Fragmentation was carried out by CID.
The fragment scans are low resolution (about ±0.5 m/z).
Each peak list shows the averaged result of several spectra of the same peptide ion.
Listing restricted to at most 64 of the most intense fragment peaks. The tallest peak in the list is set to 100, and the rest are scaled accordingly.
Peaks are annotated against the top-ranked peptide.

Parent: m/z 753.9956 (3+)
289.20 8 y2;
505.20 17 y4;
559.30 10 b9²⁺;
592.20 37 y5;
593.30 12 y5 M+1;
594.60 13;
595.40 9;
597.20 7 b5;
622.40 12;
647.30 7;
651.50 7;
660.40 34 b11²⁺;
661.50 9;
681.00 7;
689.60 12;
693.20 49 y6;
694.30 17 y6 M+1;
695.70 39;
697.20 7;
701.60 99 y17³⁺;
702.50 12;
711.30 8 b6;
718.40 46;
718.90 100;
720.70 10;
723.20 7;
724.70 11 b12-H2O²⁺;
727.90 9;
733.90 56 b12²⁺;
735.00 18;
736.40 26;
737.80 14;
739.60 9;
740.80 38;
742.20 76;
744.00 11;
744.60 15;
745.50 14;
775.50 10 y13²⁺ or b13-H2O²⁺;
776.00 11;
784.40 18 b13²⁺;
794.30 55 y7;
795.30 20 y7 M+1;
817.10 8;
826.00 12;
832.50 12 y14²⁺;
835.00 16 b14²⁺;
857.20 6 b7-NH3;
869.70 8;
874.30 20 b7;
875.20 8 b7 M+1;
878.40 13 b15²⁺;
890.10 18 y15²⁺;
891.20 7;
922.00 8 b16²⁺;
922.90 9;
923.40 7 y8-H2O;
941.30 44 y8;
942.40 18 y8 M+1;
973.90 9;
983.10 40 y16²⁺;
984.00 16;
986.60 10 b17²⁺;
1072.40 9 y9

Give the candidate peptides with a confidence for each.
TGHWDNYKDAMFTTSSENR
Estimated probability: 99%

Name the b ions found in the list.
b5, b6, b7, b9, b11, b12, b13, b14, b15, b16 and b17.

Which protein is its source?
Threonine--tRNA ligase (thrS, P0A8M3), residues 307 to 325.

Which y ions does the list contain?
y2, y4, y5, y6, y7, y8, y9, y14, y15, y16 and y17.

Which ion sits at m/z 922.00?
The signal at m/z 922.00 corresponds to b16²⁺, namely the first 16 residues (TGHWDNYKDAMFTTSS), charge 2+.